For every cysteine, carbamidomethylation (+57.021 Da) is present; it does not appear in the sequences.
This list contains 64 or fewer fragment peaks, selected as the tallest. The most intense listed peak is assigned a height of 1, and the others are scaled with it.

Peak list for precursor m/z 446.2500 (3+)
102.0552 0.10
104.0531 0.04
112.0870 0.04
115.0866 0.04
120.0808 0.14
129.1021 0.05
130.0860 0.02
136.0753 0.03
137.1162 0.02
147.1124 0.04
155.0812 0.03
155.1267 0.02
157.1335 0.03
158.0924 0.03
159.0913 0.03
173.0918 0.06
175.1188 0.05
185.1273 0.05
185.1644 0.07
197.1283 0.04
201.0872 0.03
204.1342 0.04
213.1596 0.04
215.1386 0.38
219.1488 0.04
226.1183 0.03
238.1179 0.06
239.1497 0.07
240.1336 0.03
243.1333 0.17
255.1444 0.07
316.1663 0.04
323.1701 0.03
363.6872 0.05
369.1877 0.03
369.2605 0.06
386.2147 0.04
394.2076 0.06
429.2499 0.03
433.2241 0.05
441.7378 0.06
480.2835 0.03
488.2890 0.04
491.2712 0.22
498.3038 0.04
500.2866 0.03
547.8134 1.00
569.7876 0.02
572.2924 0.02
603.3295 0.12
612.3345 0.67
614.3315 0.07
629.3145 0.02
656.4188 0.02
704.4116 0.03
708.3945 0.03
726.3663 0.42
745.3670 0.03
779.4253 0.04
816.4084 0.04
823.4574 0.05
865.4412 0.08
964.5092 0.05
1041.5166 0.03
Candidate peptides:
- LELVRPGWGGPR, 0.90
Modified residues: none; Molecular formula: C61H97N19O15; Matched intensity: 73%; Backbone bonds with an ion: 9 of 11; Neutral mass: 1335.728 Da
Identified fragments: {"102.0552": "imm(E)", "112.0870": "imm(R-NH3)", "155.0812": "int(PG)", "158.0924": "y1-NH3+", "159.0913": "imm(W)", "175.1188": "y1+", "185.1644": "int(LV-CO)", "213.1596": "int(LV)", "215.1386": "a2+", "243.1333": "b2+", "255.1444": "y2-NH3+", "363.6872": "y7++", "369.1877": "y4-NH3+", "369.2605": "int(LVR)", "386.2147": "y4+", "433.2241": "y8-NH3++", "441.7378": "y8++", "491.2712": "y9++", "498.3038": "int(ELVR)", "547.8134": "y10++", "572.2924": "y5+", "603.3295": "y11-H2O++", "612.3345": "y11++", "629.3145": "y6+", "726.3663": "y7+", "865.4412": "y8-NH3+", "964.5092": "y9-NH3+"}

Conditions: The sample was prepared from Homo sapiens. Recorded for this sample: strain: HEK293; material: cells; extract: total proteome; method: SILAC labelling; fraction: 06. Protein cleavage by trypsin. Peptides were fragmented with HCD.